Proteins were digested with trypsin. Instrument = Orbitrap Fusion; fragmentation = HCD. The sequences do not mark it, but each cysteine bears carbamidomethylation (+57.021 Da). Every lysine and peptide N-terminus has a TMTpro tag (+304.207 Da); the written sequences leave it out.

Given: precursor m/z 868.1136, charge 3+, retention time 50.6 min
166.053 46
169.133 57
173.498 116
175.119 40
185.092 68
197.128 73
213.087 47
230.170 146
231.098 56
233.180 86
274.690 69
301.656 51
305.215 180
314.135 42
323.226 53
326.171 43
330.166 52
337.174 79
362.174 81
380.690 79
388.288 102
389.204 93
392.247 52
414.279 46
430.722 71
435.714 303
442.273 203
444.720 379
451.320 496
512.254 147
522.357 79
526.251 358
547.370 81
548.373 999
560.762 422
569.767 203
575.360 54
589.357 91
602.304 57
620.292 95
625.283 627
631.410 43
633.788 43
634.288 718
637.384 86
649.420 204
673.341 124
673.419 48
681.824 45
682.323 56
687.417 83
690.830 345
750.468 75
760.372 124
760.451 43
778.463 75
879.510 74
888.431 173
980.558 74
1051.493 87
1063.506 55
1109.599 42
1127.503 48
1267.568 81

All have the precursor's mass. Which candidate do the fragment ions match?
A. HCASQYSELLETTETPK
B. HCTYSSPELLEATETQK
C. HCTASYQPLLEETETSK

A, namely HCASQYSELLETTETPK. Count of matched b and y ions: 23 for A, 5 for B and 4 for C.

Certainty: 0.99
Peaks accounted for:
213.087	int ET-18
231.098	int ET
274.690	y2(2+)
301.656	b2(2+)
305.215	tag ion
330.166	int SEL
337.174	b3(2+)
380.690	b4(2+)
414.279	a1
435.714	b5-18(2+)
442.273	b1
444.720	b5(2+)
451.320	y1
526.251	b6(2+)
548.373	y2
560.762	b7-18(2+)
569.767	b7(2+)
602.304	b2
625.283	b8-18(2+)
631.410	y3-18
634.288	b8(2+)
649.420	y3
673.341	b3
681.824	b9-18(2+)
682.323	b9-17(2+)
690.830	b9(2+)
760.372	b4
760.451	y4-18
778.463	y4
879.510	y5
888.431	b5
980.558	y6
1051.493	b6
1109.599	y7
1267.568	b8